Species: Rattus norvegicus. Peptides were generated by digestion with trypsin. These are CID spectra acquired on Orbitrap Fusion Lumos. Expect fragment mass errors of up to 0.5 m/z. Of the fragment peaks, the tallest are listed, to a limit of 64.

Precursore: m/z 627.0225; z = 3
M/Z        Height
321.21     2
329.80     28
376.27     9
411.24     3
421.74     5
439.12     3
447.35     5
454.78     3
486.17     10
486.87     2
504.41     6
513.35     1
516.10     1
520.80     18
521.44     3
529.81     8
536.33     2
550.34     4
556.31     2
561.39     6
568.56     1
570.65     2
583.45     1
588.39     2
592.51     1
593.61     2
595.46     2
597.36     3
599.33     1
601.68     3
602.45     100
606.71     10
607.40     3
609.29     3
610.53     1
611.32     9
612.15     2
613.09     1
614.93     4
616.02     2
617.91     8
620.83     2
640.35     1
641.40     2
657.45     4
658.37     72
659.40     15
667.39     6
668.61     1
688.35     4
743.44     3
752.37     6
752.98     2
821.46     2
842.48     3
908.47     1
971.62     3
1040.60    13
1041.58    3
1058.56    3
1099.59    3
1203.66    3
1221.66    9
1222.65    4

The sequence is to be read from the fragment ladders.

Precursor (3+) at m/z 627.0225: neutral mass 1878.046 Da.

For the y series, read from the C-terminus and start from water plus a proton (19.018):
y1 376.27: +357.25 = K(+229.16)
y2 447.35: +71.08 = A
y3 561.39: +114.04 = N
y4 658.37: +96.98 = P
y5 821.46: +163.09 = Y
y6 908.47: +87.01 = S
Beyond the last y ion, up to the whole peptide (MH+): 970.58 = a stretch of undetermined residues

b ladder, read from the N-terminal end, beginning with a proton (1.007):
b ion 743.44: +742.43 = a mass that would fit K(+229.16) + R, after taking off the terminal +229.16
b ion 842.48: +99.04 = V
b ion 971.62: +129.14 = E
b ion 1058.56: +86.94 = S
b ion 1221.66: +163.10 = Y

These steps get as far as [742.43 Da]VESYPNAK[TMT6plex], leaving the gaps open.

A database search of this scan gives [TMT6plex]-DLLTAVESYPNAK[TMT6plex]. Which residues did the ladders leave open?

[TMT6plex]-DLLTA accounts for the 742.43 gap (calc. 742.443).
Its calculated mass is 1878.050 Da, and the precursor gives 1878.046.

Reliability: high, 99%
Peak labels: 329.80 y4^2, 376.27 y1, 411.24 y5^2, 421.74 b6^2, 447.35 y2, 454.78 y6^2, 486.17 b7^2, 520.80 b8-18^2, 529.81 b8^2, 561.39 y3, 602.45 b9-18^2, 611.32 b9^2, 658.37 y4, 659.40 y4 M+1, 743.44 b5, 752.37 b12^2, 821.46 y5, 842.48 b6, 908.47 y6, 971.62 b7, 1040.60 b8-18, 1041.58 b8-18 M+1, 1058.56 b8, 1203.66 b9-18, 1221.66 b9, 1222.65 b9 M+1